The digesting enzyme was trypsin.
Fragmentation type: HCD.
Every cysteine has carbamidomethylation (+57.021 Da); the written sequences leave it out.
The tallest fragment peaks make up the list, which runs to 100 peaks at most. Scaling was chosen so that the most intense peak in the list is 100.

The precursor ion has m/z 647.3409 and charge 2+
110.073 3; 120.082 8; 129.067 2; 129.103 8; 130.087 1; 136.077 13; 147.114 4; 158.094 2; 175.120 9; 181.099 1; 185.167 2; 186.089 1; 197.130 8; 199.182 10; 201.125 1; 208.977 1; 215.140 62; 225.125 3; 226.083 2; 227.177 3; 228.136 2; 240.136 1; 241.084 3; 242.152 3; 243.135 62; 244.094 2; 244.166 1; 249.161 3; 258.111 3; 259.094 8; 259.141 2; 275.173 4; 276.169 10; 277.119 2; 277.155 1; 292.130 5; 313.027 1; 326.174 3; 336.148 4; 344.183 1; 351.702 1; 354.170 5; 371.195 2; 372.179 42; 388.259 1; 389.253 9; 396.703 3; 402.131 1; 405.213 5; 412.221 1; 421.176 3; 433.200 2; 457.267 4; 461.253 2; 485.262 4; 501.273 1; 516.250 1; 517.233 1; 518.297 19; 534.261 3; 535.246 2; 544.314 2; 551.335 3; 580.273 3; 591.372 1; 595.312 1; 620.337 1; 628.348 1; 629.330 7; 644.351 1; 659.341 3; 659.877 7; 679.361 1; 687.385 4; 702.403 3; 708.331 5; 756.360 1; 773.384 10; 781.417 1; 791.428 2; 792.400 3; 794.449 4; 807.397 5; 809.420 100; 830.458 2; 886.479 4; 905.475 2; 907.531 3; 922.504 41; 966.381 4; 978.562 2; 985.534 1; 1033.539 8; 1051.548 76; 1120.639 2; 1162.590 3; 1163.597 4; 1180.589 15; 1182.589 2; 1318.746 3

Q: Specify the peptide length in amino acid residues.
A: Length: 10 residues.

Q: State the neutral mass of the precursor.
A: 1292.667 Da, which is the difference m/z − 1.00728 multiplied by 2.

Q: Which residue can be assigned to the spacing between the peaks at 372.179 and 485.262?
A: That is a gap of 113.083, so it matches leucine or isoleucine (L/I) (residue mass 113.084).

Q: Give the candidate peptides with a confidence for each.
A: LQ[+0.9840]EIYQELTR [very strong]

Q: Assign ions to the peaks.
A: 136.077 -> imm. Y, 158.094 -> y1-NH3, 175.120 -> y1, 215.140 -> a2, 225.125 -> b2-H2O, 241.084 -> int. Q[+0.9840]E-H2O, 243.135 -> b2, 249.161 -> int. IY-CO, 258.111 -> int. QE, 259.094 -> int. Q[+0.9840]E, 259.141 -> y2-NH3, 276.169 -> y2, 277.155 -> int. IY, 292.130 -> int. YQ, 344.183 -> a3, 354.170 -> b3-H2O, 371.195 -> int. QEL, 372.179 -> b3, 389.253 -> y3, 396.703 -> y6-NH3²⁺, 405.213 -> y6²⁺, 421.176 -> int. YQE, 457.267 -> a4, 485.262 -> b4, 501.273 -> y4-NH3, 518.297 -> y4, 534.261 -> int. EIYQ, 535.246 -> int. Q[+0.9840]EIY, 628.348 -> y5-H2O, 629.330 -> y5-NH3, 792.400 -> y6-NH3, 809.420 -> y6, 905.475 -> y7-NH3, 922.504 -> y7, 1033.539 -> y8-H2O, 1051.548 -> y8, 1162.590 -> y9-H2O, 1163.597 -> y9-H2O iso1, 1180.589 -> y9

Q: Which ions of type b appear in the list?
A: b2, b3 and b4.

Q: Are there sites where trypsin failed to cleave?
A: No.

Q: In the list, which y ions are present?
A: y1, y2, y3, y4, y6, y7, y8 and y9.

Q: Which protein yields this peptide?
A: C-type lectin domain family 4 member M (CLEC4M, Q9H2X3), residues 132 to 141 (other genes whose proteins hold it: 1).